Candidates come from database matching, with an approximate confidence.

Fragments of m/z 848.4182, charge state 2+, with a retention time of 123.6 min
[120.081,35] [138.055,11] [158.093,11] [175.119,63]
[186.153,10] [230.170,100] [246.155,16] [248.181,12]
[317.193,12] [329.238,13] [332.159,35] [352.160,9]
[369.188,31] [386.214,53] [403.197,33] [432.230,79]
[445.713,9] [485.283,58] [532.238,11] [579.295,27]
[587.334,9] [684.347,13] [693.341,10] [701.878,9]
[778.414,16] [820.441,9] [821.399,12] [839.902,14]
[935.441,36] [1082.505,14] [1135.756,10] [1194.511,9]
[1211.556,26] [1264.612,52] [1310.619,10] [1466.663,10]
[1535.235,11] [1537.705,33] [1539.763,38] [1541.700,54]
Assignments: {"y1 +R": 175.119, "y3 +PN": 386.214, "y4 +V": 485.283, "y10": 1264.612, "b2 +[TMT6plex]-SD": 432.230, "b3 +F": 579.295, "b4 +N": 693.341, "b5 +Q": 821.399, "b6 +N": 935.441, "b7 +F": 1082.505, "b8 +E": 1211.556, "b9 +V": 1310.619, "y1-NH3": 158.093, "y3-NH3": 369.188, "precursor-NH3++": 839.902, "imm F": 120.081, "intact tag": 230.170}
Top hit: [TMT6plex]-SDFNQNFEVPNR (prob. 99%)
Formula: C71[13C]4H111N20[15N]O24
Theoretical neutral mass: 1694.8215 Da
Precursor error: +0.2 ppm
From protein: Myeloid cell nuclear differentiation antigen (MNDA, P41218)
Protein positions: 287-298
Specificity: one end was not made by the enzyme

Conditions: Biological source: Homo sapiens. The sample: material: lung tissue; clinical group: never-smoker lung adenocarcinoma without EGFR or ALK alteration; extract: tryptic peptides, high-pH reversed-phase fraction, global proteome; fraction: 3. Digestion: trypsin. Note that the data were acquired on Q Exactive with HCD fragmentation.